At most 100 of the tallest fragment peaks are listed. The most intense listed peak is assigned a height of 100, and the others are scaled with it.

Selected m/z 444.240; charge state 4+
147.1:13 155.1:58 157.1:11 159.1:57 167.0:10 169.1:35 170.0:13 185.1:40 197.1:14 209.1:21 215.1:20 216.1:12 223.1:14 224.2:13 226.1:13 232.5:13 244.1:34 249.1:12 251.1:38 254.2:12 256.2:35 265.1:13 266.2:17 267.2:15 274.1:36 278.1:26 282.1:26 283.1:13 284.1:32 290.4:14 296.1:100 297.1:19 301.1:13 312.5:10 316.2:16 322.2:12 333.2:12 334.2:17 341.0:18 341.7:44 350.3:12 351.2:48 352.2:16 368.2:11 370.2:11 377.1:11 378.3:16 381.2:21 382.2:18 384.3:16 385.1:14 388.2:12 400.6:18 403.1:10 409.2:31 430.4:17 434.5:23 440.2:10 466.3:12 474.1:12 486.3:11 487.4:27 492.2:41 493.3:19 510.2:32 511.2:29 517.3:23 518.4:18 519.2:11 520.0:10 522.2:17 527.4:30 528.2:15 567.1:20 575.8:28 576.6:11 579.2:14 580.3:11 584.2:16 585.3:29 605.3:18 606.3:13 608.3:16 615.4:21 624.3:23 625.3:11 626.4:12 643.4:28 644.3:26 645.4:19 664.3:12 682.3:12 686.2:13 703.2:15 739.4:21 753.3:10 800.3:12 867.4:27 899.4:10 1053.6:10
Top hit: SAHLTNPWNEHK(+8)PVK(+8)
Confidence: high
Lower-ranked matches: nothing close
PTMs: a heavy SILAC label on K12 and a heavy SILAC label on K15; Calculated mass: 1772.9293 Da; Intensity explained: 29%; Bond coverage: 9 of 14; Protein match: YTH domain-containing protein 1 (YTHDC1, Q96MU7); Protein positions: 458-472; Species: Homo sapiens; Observed mass: 1772.931 Da
Fragment assignments:
mz,ion
155.1,y1
244.1,y4^2
254.2,y2
278.1,b3-H2O
296.1,b3
334.2,y3-NH3
351.2,y3
352.2,y3 13C
409.2,b4
434.5,y7^2
487.4,y4
492.2,b5-H2O
510.2,b5
527.4,y8^2
575.8,y9^2 or b10^2
624.3,b6 or y5
867.4,y7
1053.6,y8

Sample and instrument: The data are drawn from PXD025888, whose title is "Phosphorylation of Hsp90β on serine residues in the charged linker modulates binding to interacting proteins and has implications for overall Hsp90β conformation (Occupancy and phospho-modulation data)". The biological source of the sample is Homo sapiens. These spectra were measured on Orbitrap Fusion. The fragment scans are low resolution (about ±0.5 m/z).